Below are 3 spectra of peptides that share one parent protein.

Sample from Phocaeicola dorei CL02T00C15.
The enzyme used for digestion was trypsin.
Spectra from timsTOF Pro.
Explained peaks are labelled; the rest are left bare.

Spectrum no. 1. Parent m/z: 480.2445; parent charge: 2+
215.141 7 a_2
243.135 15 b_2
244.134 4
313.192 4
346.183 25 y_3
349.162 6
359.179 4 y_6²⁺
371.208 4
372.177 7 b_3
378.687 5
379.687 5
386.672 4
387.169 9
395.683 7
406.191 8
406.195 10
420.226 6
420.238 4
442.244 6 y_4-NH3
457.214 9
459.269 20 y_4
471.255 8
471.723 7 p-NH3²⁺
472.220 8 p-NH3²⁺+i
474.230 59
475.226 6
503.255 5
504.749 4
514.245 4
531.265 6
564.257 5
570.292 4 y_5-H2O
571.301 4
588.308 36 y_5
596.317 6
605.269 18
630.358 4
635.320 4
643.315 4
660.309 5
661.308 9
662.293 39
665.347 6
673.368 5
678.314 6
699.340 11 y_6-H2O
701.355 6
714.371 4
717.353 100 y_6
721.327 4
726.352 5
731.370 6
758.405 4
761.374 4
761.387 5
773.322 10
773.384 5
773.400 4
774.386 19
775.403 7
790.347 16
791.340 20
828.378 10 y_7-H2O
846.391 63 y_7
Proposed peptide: IEEELGNR 99%

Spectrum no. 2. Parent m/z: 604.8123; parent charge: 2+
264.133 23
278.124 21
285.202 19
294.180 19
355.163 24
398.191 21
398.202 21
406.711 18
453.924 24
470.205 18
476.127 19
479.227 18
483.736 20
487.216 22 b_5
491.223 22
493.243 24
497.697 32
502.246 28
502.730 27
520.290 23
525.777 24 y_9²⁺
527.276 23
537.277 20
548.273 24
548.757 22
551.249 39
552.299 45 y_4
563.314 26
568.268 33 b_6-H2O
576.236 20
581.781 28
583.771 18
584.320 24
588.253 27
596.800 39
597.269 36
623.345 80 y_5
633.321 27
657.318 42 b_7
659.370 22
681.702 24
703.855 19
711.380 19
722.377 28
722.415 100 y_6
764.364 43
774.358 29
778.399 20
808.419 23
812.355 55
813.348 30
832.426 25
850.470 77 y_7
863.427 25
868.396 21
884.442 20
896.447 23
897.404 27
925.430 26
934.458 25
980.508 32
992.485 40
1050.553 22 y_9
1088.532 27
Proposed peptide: SAAEQVAYLEK 99%

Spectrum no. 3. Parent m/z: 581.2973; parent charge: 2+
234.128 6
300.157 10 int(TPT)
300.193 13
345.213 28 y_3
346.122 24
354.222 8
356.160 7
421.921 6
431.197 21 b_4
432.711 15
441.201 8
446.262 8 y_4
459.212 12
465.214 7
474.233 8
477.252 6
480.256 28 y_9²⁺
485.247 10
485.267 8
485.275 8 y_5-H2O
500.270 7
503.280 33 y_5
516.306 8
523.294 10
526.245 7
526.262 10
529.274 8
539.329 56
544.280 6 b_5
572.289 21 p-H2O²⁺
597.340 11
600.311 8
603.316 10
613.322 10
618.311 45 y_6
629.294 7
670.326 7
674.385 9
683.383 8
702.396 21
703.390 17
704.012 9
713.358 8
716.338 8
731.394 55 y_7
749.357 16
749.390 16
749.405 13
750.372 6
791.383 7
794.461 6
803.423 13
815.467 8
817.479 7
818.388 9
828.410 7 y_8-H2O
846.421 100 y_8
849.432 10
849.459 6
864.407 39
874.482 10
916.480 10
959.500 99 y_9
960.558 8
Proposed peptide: AMLDLDGTPTK 99%

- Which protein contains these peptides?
  Enolase (eno, A0A5C6KHF9).

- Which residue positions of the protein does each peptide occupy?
  AMLDLDGTPTK (92-102), SAAEQVAYLEK (267-277), IEEELGNR (410-417).

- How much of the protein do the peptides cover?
  Residue count: 30 covered of 431 total (7%).